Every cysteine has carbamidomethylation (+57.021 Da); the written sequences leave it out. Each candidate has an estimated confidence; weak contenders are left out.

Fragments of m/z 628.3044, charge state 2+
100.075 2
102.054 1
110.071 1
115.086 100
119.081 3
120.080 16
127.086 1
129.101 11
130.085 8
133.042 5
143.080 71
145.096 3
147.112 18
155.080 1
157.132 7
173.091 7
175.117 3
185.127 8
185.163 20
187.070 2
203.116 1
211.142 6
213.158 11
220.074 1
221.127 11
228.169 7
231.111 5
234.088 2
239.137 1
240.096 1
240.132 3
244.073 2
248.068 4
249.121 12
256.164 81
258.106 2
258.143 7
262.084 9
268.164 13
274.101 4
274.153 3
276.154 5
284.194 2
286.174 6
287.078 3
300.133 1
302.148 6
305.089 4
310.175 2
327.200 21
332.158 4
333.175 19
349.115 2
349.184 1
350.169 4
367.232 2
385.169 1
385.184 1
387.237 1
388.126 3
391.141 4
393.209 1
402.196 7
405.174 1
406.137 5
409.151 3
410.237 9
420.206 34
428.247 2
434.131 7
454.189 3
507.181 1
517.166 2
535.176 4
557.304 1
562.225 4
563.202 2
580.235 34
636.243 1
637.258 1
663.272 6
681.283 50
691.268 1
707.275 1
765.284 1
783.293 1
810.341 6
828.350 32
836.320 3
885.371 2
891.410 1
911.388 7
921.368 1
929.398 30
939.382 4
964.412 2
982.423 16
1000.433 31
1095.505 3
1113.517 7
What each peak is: 115.09 is a1, 256.16 is b2, 143.08 is b1, 681.28 is y6, 420.21 is y4, 580.24 is y5, 828.35 is y7, 1000.43 is y9, 929.40 is y8, 327.20 is b3, 333.18 is y3, 147.11 is y1, 982.42 is y9-18, 120.08 is imm F, 268.16 is internal-IAT-18, 249.12 is internal-TF, 221.13 is internal-TF-28, 129.10 is y1-18, 410.24 is b4-18, 262.08 is internal-TC, 130.09 is y1-17, 185.13 is internal-IA, 434.13 is internal-CSGE, 173.09 is internal-AT, 402.20 is y4-18, 1113.52 is y10, 258.14 is y2-18, 228.17 is a2, 911.39 is y8-18, 157.13 is internal-IA-28, 286.17 is internal-IAT, 810.34 is y7-18, 663.27 is y6-18, 231.11 is internal-TF-18, 133.04 is imm C(cam), 406.14 is internal-TCSG, 276.15 is y2, 248.07 is internal-CS, 305.09 is internal-CSG, 562.23 is y5-18, 332.16 is internal-TFT-18, 350.17 is internal-TFT, 274.10 is internal-SGE, 391.14 is internal-FTC-18, 145.10 is internal-AT-28, 287.08 is internal-CSG-18, 1095.51 is y10-18, 409.15 is internal-FTC, 349.12 is internal-TCS, 428.25 is b4, 244.07 is internal-TC-18, 234.09 is internal-TC-28, 187.07 is internal-GE, 220.07 is internal-CS-28, 155.08 is internal-AT-18, 102.05 is imm E, 557.30 is b5-18
Proposed sequence: [Carbamyl]-VIATFTCSGEK
Certainty: 99%
Modifications: carbamylation on the N-terminus
Theoretical neutral mass: 1254.5914 Da
Intensity explained: 87%
Cleavages seen: 10 of 10
Protein: 4-trimethylaminobutyraldehyde dehydrogenase (ALDH9A1, P49189)
Residues: 39-49
Observed mass: 1254.594 Da

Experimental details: Sample source (organism): Homo sapiens. Sample details: clinical group: histologically normal; time: adult; material: CD4+ T cells; extract: basic reversed-phase peptide fractionation; method: basic reversed-phase fractionation, LTQ Orbitrap Velos; fraction: 22. The proteins were cleaved with trypsin. Dissociation method: HCD.